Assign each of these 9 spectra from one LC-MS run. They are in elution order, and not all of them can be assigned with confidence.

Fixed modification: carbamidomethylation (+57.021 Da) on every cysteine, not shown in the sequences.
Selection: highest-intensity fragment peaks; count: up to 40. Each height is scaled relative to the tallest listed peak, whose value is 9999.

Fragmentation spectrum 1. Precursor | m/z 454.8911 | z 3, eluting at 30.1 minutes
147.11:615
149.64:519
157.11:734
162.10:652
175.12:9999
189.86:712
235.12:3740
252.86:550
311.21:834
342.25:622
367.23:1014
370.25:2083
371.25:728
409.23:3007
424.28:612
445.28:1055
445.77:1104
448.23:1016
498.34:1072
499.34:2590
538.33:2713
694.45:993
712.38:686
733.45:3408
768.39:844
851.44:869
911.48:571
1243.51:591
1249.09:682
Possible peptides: unassigned
Observed mass: 1361.651 Da

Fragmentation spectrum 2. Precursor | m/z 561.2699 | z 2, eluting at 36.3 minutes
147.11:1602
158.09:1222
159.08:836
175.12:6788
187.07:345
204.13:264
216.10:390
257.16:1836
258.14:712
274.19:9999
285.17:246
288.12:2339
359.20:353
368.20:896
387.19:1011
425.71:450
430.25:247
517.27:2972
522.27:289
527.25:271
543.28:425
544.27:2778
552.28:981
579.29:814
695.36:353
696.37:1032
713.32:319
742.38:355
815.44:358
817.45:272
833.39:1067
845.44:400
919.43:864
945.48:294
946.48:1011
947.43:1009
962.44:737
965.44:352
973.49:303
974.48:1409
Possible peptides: none found
Observed mass: 1120.525 Da

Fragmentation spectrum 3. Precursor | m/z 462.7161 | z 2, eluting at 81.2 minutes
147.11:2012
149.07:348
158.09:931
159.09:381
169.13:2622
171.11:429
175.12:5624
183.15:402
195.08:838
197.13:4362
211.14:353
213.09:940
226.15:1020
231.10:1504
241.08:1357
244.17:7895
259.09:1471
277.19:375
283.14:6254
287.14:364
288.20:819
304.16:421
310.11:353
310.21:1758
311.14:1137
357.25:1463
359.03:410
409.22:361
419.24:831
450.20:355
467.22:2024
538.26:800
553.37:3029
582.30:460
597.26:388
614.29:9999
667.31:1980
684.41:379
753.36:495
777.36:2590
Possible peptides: not identified
Observed mass: 923.418 Da

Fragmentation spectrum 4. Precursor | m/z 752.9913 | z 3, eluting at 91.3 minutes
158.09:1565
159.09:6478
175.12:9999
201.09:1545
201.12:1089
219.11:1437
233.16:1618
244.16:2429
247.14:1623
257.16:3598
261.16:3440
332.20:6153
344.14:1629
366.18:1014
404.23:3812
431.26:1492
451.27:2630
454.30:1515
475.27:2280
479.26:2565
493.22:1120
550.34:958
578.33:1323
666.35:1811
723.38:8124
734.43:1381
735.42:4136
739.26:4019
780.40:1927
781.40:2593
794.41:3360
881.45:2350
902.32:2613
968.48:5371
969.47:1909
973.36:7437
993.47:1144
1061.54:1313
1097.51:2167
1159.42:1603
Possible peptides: unassigned
Observed mass: 2255.952 Da

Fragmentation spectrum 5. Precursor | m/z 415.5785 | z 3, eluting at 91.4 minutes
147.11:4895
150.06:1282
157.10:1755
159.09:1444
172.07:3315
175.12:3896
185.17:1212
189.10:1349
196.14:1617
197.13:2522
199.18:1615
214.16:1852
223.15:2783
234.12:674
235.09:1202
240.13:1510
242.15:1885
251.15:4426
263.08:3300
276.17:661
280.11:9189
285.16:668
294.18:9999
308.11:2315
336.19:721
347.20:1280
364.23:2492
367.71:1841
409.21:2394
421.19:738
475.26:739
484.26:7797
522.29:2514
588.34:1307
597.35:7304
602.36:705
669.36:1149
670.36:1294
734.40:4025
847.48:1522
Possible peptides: unassigned
Observed mass: 1243.714 Da

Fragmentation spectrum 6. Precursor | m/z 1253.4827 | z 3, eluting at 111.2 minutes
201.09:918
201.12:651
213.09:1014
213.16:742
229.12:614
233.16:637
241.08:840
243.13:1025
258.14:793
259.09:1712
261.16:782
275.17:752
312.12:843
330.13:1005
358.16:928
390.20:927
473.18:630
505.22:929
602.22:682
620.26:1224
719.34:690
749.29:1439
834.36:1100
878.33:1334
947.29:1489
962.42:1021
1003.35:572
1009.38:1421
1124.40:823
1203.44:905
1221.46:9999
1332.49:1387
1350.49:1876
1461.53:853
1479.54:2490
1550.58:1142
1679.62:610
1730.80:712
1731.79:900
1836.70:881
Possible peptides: unassigned
Observed mass: 3757.426 Da

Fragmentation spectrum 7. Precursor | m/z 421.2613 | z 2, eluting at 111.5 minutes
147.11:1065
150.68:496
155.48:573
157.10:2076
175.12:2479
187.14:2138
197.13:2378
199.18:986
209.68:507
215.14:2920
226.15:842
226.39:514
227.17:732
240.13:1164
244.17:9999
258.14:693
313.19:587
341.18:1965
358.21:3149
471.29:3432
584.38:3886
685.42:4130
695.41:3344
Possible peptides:
* KELLPNK (moderate, 70%)
Observed mass: 840.508 Da
Labelled peaks:
y1 147.11
b2-H2O 240.13
b2 258.14
y3-NH3 341.18
y3 358.21
y4 471.29
y5 584.38
b6 695.41

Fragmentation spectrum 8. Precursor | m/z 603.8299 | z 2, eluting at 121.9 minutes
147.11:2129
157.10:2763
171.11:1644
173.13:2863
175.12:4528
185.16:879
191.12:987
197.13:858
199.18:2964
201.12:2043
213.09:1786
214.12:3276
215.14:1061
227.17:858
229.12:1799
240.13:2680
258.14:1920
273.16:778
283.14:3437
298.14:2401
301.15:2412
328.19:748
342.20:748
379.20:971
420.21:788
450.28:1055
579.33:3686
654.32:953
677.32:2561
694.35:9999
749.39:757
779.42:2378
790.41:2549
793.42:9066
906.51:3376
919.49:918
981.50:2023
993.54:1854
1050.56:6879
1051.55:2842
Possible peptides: unidentified
Observed mass: 1205.645 Da

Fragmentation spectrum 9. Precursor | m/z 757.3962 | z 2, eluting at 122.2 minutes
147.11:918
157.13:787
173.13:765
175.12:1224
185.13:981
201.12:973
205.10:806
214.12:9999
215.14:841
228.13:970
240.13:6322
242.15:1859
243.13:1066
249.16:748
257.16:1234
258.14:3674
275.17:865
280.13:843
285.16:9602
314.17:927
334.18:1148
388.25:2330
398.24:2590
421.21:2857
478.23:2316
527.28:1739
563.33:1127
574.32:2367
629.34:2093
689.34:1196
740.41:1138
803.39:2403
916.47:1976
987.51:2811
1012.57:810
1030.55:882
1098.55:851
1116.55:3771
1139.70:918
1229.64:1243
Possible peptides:
* DSADIESILALNPR (weak, 50%)
Observed mass: 1512.778 Da
Labelled peaks:
y1 175.12
y10++ 563.33
y9 1012.57

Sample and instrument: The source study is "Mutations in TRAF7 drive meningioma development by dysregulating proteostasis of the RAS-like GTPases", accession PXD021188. The sample comes from Homo sapiens. The study asks how loss of the E3 ubiquitin ligase TRAF7, mutated in meningioma, rewires the proteome of primary meningeal cells. These shotgun proteome runs likely compare TRAF7 knockdown (shTRAF7) with GFP control knockdown (shGFP), in triplicate. Conditions of this sample: material: primary meningeal cells; extract: tryptic digest, total proteome. The digestion used trypsin. Mass spectrometer: Q Exactive HF.